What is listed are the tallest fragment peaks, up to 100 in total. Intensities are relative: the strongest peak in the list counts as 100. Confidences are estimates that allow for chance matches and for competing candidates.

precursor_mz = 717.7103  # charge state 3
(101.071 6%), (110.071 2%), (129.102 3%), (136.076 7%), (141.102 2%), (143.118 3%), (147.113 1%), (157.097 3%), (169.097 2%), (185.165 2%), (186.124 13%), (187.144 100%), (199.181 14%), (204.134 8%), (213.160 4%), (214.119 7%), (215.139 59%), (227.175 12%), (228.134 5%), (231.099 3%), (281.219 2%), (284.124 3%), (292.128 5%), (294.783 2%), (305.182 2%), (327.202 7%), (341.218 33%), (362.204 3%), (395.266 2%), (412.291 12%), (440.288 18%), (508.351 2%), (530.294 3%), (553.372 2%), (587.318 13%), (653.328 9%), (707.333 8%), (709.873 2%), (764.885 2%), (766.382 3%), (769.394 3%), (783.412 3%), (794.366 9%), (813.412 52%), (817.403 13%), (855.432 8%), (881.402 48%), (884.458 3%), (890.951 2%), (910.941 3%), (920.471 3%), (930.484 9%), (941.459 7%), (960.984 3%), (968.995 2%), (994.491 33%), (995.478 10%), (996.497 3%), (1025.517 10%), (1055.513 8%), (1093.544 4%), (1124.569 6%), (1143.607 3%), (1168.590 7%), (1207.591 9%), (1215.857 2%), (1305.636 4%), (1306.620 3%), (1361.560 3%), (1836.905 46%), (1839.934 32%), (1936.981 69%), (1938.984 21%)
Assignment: TLVGAYQLHLNGAPEGPAGTGK
Confidence in the match: 0.99
Elemental formula: C95H151N27O30
Calculated mass: 2150.1120 Da
Protein's organism: Drosophila melanogaster
Precursor neutral mass: 2150.109 Da
Interpreted peaks: {"imm. Q": 101.07, "imm. H": 110.07, "y1-H2O": 129.10, "imm. Y": 136.08, "internal-AP-CO": 141.10, "y1": 147.11, "internal-VG": 157.10, "internal-AP": 169.10, "internal-LV-CO": 185.17, "y2-H2O": 186.12, "a2": 187.14, "y2": 204.13, "internal-LV": 213.16, "b2": 215.14, "internal-LN": 228.13, "internal-PEG": 284.12, "internal-YQ": 292.13, "y3": 305.18, "y4": 362.20, "y6": 530.29, "y7": 587.32, "y14++": 653.33, "y15++": 709.87, "y16-H2O++": 764.89, "y9": 813.41, "y17++": 855.43, "y10": 884.46, "y18++": 890.95, "y19-NH3++": 910.94, "y11": 941.46, "y20++": 969.00, "b21-NH3++": 994.49, "y12": 1055.51, "y13": 1168.59, "y14": 1305.64, "y20": 1936.98}
Probably co-isolated: LLNVISSGENM[+15.9949]LK (2+), giving b2 227.18, b3 341.22, b4 440.29, b5 553.37, y7 794.37, y8 881.40, y11 1207.59

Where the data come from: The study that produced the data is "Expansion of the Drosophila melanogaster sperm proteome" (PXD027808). The biological source of the sample is Drosophila melanogaster. Experimental condition: strain: w1118; material: sperm from seminal vesicles; time: 7 days old; medium: cornmeal medium. Digestion protease: trypsin. Spectra from Q Exactive.